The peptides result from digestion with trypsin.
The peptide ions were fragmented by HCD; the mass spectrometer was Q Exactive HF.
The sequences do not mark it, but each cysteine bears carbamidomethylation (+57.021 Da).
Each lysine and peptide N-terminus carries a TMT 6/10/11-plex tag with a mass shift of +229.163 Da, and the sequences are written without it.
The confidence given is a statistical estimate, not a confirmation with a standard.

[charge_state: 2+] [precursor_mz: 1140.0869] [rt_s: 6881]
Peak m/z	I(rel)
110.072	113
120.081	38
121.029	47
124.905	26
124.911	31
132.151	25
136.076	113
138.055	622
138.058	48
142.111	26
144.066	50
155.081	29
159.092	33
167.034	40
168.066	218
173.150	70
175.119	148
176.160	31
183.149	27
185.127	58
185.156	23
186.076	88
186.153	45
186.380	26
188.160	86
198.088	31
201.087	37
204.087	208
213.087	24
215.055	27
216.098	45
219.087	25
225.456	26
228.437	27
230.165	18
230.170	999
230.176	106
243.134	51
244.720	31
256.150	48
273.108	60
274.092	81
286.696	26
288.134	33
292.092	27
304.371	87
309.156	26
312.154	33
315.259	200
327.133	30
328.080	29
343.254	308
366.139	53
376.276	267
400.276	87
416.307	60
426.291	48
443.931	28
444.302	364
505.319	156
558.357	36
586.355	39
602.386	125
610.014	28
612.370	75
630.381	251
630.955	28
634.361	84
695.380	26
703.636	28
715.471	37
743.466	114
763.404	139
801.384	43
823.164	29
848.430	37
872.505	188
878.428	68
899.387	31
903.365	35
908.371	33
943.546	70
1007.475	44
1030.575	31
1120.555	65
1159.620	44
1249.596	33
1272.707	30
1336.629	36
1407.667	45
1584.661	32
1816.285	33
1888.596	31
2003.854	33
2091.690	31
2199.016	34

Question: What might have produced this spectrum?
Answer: LTWLEASEIEDEEEK
Probability correct: 99%

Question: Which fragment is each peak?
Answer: 159.092 -> imm. W; 230.170 -> cleaved tag; 315.259 -> a1; 343.254 -> b1; 376.276 -> y1; 416.307 -> a2; 426.291 -> b2-18; 444.302 -> b2; 505.319 -> y2; 602.386 -> a3; 612.370 -> b3-18; 630.381 -> b3; 634.361 -> y3; 715.471 -> a4; 743.466 -> b4; 763.404 -> y4; 872.505 -> b5; 878.428 -> y5; 943.546 -> b6; 1007.475 -> y6; 1030.575 -> b7; 1120.555 -> y7; 1159.620 -> b8; 1249.596 -> y8; 1272.707 -> b9; 1336.629 -> y9; 1407.667 -> y10

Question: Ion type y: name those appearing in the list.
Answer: y1, y2, y3, y4, y5, y6, y7, y8, y9 and y10.

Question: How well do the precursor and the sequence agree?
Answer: m/z calculated: 1140.0884. Resulting error: -1.3 ppm.

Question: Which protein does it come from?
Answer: Arf-GAP with Rho-GAP domain, ANK repeat and PH domain-containing protein 1 (ARAP1, Q96P48), residues 1049 to 1063.